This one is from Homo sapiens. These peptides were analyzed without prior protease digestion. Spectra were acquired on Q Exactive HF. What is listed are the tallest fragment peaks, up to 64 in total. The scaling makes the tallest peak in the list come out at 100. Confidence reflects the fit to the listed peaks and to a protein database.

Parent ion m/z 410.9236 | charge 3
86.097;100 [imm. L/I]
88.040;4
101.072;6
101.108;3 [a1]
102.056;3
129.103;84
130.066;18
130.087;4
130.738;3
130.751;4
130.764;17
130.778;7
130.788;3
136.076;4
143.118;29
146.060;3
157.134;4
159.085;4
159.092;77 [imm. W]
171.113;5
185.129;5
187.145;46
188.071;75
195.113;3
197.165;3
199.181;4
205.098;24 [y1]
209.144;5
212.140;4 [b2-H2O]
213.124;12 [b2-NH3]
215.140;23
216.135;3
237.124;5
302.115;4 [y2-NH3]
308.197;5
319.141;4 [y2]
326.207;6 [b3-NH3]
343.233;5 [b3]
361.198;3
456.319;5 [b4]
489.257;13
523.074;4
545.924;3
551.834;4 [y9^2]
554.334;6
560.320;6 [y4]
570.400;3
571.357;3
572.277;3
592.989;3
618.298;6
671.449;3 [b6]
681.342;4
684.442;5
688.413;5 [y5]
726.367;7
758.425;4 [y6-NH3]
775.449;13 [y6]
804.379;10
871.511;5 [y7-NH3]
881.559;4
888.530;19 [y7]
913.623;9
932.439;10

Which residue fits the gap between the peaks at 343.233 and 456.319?
The spacing of 113.086 matches leucine or isoleucine (L/I), whose residue mass is 113.084.

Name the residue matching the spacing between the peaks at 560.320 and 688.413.
The spacing comes out at 128.093. That corresponds to lysine (K), residue mass 128.095.

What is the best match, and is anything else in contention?
KTILSKKINW (99%)

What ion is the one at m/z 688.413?
m/z 688.413 is due to y5, that is, the last 5 residues (KKINW), charge 1+.

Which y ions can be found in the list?
y1, y2, y4, y5, y6, y7 and y9.

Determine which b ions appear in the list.
b3, b4 and b6.